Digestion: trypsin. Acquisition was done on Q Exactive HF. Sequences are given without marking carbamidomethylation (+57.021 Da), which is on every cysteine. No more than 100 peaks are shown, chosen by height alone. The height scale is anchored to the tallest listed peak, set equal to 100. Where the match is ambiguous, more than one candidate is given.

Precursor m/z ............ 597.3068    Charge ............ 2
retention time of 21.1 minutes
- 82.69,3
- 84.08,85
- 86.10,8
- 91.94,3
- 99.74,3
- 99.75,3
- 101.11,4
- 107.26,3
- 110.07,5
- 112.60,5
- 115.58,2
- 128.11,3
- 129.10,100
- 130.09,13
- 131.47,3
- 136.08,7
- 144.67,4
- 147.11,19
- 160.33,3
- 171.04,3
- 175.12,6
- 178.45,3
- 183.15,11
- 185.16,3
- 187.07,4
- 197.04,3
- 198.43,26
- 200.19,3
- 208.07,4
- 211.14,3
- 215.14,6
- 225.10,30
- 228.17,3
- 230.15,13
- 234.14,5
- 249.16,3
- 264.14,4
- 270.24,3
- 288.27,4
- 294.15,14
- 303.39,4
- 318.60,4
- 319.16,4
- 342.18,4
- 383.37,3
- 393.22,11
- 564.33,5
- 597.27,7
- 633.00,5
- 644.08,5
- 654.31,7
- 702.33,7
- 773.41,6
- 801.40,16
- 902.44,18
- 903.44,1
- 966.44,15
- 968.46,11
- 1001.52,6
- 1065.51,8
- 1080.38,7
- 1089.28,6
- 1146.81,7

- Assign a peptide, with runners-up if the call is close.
  KVEETDVVM[Oxidation]K 0.99

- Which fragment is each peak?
  147.11  y1+ +K
294.15  y2+ +M[Oxidation]
393.22  y3+ +V
966.44  y8+
1065.51  y9+ +V
228.17  b2+ +KV
702.33  b6+
801.40  b7+ +V
129.10  y1-H2O+
130.09  y1-NH3+
230.15  y2-CH4SO+
902.44  y8-CH4SO+
1001.52  y9-CH4SO+
211.14  b2-NH3+
101.11  a1+
84.08  imm. K-NH3
903.44  y8-CH4SO+ M+1

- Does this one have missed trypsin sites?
  1, after K1.

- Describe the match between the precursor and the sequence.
  With a calculated m/z of 597.3077, the error comes to -1.6 ppm.

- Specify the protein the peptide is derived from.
  Dynein heavy chain, cytoplasmic (A0A3Q0KQP0), residues 3878 to 3887 (shared; other genes: 1).